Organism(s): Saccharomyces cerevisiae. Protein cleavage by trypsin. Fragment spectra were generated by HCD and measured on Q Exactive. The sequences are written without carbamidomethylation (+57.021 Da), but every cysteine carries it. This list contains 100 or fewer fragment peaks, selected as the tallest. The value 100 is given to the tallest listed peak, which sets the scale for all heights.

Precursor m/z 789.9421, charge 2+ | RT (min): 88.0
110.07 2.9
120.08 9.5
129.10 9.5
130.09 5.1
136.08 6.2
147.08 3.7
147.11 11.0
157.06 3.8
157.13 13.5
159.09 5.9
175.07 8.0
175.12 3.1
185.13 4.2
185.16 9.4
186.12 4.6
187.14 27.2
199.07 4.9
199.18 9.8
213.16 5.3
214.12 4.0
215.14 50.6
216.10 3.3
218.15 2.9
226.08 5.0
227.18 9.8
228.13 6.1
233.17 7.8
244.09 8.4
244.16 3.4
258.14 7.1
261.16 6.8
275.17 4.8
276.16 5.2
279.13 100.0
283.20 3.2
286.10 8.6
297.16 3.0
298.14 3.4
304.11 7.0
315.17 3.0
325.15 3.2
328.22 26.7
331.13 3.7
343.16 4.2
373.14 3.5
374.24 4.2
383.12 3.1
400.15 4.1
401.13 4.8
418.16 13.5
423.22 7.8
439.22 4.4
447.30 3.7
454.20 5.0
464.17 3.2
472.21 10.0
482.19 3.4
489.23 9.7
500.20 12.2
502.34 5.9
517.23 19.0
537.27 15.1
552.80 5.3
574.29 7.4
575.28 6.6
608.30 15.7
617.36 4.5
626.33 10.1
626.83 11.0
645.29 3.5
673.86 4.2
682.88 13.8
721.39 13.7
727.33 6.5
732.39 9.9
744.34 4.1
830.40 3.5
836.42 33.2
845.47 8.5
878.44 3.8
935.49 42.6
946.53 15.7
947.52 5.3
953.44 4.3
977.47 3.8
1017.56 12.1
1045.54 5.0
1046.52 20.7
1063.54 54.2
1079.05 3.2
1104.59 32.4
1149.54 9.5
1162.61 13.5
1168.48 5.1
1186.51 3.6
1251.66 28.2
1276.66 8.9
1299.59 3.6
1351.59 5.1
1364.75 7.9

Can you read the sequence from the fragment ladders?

Taking the precursor at m/z 789.9421 with its charge of 2+, we get a neutral mass of 1577.870 Da.

Take water plus a proton (19.018) as the start and read the y series from the C-terminus:
y1 147.11: +128.09 = K
y2 275.17: +128.06 = Q
y3 374.24: +99.07 = V
y4 502.34: +128.10 = K
y5 617.36: +115.02 = D
y6 732.39: +115.03 = D
y7 845.47: +113.08 = L/I
y9 1017.56: +172.09 = a gap that could be A + T
y10 1104.59: +87.03 = S
y11 1251.66: +147.07 = F
y12 1364.75: +113.09 = L/I
Last y -> MH+ (whole peptide): 214.13 = a gap that could be L/I + T

Reading the b ions from the N-terminus, with a proton (1.007) as the start:
b2 215.14: +214.13 = a gap that could be L/I + T
b3 328.22: +113.08 = L/I

What the steps support is [214.13 Da]LFS[172.09 Da]LDDKVQK; they leave the rest open. Mass does not tell L from I, so L stands for either.

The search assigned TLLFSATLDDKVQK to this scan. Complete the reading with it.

214.13: TL, 214.132 by calculation
172.09: AT, 172.085 by calculation
The peptide's calculated mass is 1577.866 Da.

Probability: 99%
Annotation:
120.08,immonium F
129.10,y1-H2O
130.09,y1-NH3
147.11,y1
187.14,a2
215.14,b2
258.14,y2-NH3
275.17,y2
328.22,b3
374.24,y3
502.34,y4
552.80,y10^2
617.36,y5
626.33,y11^2
626.83,y11^2 13C
673.86,y12-H2O^2
682.88,y12^2
732.39,y6
845.47,y7
1017.56,y9
1104.59,y10
1251.66,y11
1364.75,y12
Probable co-eluting peptide: SSENVQVDLANFEK/2 at m/z 790.38, with b2 175.07, y2 276.16, b3 304.11, b4 418.16, y3 423.22, b5 517.23, y4 537.27, y5 608.30, b6 645.29, y6 721.39, y7 836.42, y8 935.49, y9 1063.54, y10 1162.61, y11 1276.66